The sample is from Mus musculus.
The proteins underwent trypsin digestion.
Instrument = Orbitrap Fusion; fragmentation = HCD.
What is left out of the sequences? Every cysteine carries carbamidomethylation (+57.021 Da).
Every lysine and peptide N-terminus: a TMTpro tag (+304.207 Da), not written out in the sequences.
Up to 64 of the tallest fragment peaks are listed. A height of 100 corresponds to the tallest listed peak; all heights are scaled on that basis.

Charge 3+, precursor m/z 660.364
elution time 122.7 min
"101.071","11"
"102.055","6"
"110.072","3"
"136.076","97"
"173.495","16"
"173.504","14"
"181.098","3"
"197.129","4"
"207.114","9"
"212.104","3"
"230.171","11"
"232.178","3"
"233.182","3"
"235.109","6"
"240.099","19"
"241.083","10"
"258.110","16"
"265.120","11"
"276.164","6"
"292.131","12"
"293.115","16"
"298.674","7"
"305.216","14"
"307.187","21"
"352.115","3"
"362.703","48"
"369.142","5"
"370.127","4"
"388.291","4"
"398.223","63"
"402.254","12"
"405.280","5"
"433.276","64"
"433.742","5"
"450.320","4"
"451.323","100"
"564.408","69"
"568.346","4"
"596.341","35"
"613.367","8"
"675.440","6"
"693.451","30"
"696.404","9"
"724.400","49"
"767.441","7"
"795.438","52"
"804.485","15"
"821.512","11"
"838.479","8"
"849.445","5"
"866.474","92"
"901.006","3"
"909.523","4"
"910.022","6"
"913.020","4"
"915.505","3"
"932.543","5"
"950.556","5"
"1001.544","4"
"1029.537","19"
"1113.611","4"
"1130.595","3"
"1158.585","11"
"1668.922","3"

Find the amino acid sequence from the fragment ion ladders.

For precursor m/z 660.364 and charge 3+: neutral mass 1978.070 Da.

y series from the C-terminal end, starting value H2O + H+ (19.018):
y1 451.323: +432.305 = K(+304.21)
y2 564.408: +113.085 = L/I
y3 693.451: +129.043 = E
y4 821.512: +128.061 = Q
y5 950.556: +129.044 = E
y6 1113.611: +163.055 = Y
Spacing between the final y ion and MH+: 865.47 = an open gap

Reading the b ions from the N-terminus, with a proton (1.007) as the start:
b1 433.276: +432.269 = Q with the terminal +304.21
b2 596.341: +163.065 = Y
b3 724.400: +128.059 = Q
b4 795.438: +71.038 = A
b5 866.474: +71.036 = A
b6 1029.537: +163.063 = Y
b7 1158.585: +129.048 = E

We match the spectrum to QYQAAYEQELK, calculated mass 1978.066 Da. The ladders do not distinguish L from I.

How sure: 99%
Peak assignments:
101.071	Imm-Q
102.055	Imm-E
136.076	Imm-Y
207.114	int AY-CO
235.109	int AY
240.099	int EQ-H2O
258.110	int EQ
265.120	int YE-CO
292.131	int YQ
293.115	int YE
305.216	tag ion
402.254	y4-H2O++
405.280	a1
433.276	b1
451.323	y1
564.408	y2
568.346	a2
596.341	b2
675.440	y3-H2O
693.451	y3
696.404	a3
724.400	b3
767.441	a4
795.438	b4
804.485	y4-NH3
821.512	y4
838.479	a5
849.445	b5-NH3
866.474	b5
932.543	y5-H2O
950.556	y5
1001.544	a6
1029.537	b6
1113.611	y6
1130.595	a7
1158.585	b7